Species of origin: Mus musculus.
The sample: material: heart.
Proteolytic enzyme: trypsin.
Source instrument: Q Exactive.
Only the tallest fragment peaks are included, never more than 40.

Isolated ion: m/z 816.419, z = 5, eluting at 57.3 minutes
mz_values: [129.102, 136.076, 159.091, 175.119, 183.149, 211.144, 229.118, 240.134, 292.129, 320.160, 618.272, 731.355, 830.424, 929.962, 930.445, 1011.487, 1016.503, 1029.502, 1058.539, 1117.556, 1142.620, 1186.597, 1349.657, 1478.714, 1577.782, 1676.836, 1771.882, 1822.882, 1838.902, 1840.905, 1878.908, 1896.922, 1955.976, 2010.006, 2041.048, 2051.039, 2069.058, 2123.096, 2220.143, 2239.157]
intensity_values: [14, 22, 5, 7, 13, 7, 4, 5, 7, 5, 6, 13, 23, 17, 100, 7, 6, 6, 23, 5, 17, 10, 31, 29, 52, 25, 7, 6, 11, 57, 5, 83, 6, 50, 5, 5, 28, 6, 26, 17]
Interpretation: SKESADLVWTKPLSDGGSPILGYVVEYQKPGTAQWDR
Confidence: almost certain
Chemical formula: C184H281N47O58
Bond coverage: 18 of 36
Organism: Mus musculus
Fragment annotation: y1 = 175.119, y8 = 930.445, y9 = 1058.539, y10 = 1186.597, y11 = 1349.657, y13 = 1577.782, y14 = 1676.836, y16 = 1896.922, y17 = 2010.006, y18 = 2123.096, y19 = 2220.143, b6 = 618.272, b7 = 731.355, b8 = 830.424, b9 = 1016.503, b10 = 1117.556, b17 = 1771.882, b18++ = 929.962, b19 = 1955.976, b20 = 2069.058, b22 = 2239.157, y15-NH3 = 1822.882, y16-H2O = 1878.908, b18-H2O = 1840.905, b20-H2O = 2051.039, a20 = 2041.048, int(PL-CO) = 183.149, int(PL) = 211.144, int(DL) = 229.118, int(YQ) = 292.129, int(GYV) = 320.160, immonium Y = 136.076, immonium W = 159.091